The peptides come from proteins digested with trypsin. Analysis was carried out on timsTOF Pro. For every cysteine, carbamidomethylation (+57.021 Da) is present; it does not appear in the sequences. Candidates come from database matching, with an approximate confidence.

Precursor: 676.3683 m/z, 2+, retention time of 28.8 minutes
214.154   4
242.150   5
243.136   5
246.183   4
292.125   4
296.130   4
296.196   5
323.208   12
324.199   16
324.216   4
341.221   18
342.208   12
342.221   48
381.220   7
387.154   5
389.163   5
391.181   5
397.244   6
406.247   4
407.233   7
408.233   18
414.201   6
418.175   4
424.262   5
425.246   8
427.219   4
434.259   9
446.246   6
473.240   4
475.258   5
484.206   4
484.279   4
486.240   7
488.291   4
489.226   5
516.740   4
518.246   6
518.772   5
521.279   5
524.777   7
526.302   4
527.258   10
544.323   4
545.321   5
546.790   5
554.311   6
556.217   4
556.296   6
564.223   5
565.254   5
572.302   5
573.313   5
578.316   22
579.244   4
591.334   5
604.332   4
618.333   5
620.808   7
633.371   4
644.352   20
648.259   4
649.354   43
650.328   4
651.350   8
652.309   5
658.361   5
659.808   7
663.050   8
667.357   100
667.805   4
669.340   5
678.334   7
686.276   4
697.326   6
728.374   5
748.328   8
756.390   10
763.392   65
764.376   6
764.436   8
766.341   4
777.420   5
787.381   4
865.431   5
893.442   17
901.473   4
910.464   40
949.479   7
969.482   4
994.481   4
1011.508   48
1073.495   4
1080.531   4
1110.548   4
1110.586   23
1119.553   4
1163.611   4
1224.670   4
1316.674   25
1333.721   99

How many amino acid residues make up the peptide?
13 amino acid residues.

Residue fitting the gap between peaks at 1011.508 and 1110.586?
The observed gap, 99.078, agrees with the residue mass of valine (V), 99.068.

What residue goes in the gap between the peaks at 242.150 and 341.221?
The difference is 99.071, which corresponds to valine (V), residue mass 99.068.

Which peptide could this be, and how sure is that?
{"QLVTFNAGSSTVK": "firm"}

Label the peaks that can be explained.
y2 at 246.183, y4 at 434.259, y6 at 578.316, y7 at 649.354, y8 at 763.392, y9 at 910.464, y10 at 1011.508, y11 at 1110.586, b2 at 242.150, b3 at 341.221, y9-NH3 at 893.442, y10-NH3 at 994.481, y11-H2O++ at 546.790, b3-H2O at 323.208, b4-H2O at 424.262, b4-NH3 at 425.246, b5-NH3 at 572.302, b7-H2O at 756.390, a2 at 214.154, precursor-H2O++ at 667.357

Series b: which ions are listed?
b2 and b3.

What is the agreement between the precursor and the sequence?
With a calculated m/z of 676.3644, the error comes to +5.7 ppm.

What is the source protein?
Acetate kinase (ackA, Q577H6), residues 4 to 16.

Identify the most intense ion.
The ion observed at m/z 667.357 is precursor-H2O++. It represents the whole peptide after loss of water.